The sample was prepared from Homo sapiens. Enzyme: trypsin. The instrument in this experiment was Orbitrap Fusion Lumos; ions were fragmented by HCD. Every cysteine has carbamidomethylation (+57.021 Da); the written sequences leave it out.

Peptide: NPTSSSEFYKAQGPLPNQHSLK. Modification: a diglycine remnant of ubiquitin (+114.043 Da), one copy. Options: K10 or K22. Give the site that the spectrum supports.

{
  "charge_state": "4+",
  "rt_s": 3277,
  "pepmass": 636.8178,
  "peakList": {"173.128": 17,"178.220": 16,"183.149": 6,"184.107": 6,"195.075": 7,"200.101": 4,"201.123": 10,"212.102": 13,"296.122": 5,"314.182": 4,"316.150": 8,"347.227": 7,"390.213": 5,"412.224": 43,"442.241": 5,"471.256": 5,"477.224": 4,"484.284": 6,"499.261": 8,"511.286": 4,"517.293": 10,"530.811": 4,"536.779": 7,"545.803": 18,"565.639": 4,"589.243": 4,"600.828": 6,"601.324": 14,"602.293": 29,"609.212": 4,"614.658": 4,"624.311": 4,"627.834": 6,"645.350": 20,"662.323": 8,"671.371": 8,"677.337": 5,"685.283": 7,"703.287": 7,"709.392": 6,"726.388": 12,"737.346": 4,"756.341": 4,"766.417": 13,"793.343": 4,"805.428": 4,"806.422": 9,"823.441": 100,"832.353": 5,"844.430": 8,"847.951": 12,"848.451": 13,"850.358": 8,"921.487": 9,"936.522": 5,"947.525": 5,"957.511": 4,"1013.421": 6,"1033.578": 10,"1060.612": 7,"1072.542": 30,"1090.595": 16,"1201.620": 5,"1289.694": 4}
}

The modified residue is K10: NPTSSSEFYK(gg)AQGPLPNQHSLK. The ion evidence from y7++ at 412.224, y12++ at 645.350 and y7 at 823.441 matches a modified K10 and not a modification on K22.

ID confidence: near certain, 99%
Peaks accounted for:
173.13: SL-CO internal
184.11: a2
195.08: b2-NH3
200.10: AQ internal
201.12: SL internal
212.10: b2
296.12: b3-NH3
314.18: K(gg)A internal
347.23: y3
412.22: y7++
442.24: K(gg)AQ internal
477.22: PNQH internal
484.28: y4
499.26: K(gg)AQG internal
511.29: y13+++
517.29: y9++
545.80: y10++
565.64: y14+++
589.24: PTSSSE internal
600.83: y11-H2O++
601.32: y11-NH3++
614.66: y15+++
624.31: FYK(gg)A internal
645.35: y12++
677.34: PNQHSL internal
685.28: b7-H2O
703.29: b7
726.39: y6
756.34: b13++
766.42: y13++
805.43: y7-H2O
806.42: y7-NH3
823.44: y7
832.35: b8-H2O
847.95: y14++
848.45: y14++ 13C
850.36: b8
921.49: y15++
936.52: y8
1013.42: b9
1033.58: y9
1090.60: y10
1201.62: y11-NH3
1289.69: y12